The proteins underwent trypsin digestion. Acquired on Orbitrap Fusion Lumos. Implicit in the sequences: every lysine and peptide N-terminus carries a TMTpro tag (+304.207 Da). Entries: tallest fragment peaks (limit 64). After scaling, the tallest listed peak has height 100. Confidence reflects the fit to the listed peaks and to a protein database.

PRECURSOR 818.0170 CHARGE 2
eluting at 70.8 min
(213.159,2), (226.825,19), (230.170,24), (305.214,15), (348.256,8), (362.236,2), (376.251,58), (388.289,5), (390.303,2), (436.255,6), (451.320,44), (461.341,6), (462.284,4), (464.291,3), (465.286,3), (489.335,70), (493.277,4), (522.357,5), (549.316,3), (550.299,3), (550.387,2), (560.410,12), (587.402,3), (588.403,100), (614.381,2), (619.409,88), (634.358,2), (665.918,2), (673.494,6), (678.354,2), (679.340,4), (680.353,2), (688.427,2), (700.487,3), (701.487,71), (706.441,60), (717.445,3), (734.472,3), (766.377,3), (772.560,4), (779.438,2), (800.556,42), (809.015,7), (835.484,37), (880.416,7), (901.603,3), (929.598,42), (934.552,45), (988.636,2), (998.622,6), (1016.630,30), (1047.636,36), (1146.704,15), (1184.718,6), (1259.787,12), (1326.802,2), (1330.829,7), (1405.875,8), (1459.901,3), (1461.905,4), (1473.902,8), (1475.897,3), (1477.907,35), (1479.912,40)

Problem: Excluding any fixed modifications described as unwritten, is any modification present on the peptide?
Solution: Modifications to report: none.

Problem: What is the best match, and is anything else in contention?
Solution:
  ALVIVESPAK 0.99

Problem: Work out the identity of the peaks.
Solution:
b3	588.403
y3	619.409
b4	701.487
b2	489.335
y4	706.441
b1	376.251
y6	934.552
y1	451.320
b5	800.556
b6	929.598
y5	835.484
y7	1047.636
b7	1016.630
cleaved tag	305.214
y8	1146.704
y9	1259.787
a3	560.410
a1	348.256
prec-H2O^2	809.015
b7-H2O	998.622
a2	461.341
b9	1184.718
a4	673.494
y2	522.357
a5	772.560
a6	901.603
y4-H2O	688.427
a7	988.636
internal-LV	213.159

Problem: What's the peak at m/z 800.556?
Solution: m/z: 800.556 | Ion: b5 | Description: the first 5 residues (ALVIV), charge 1+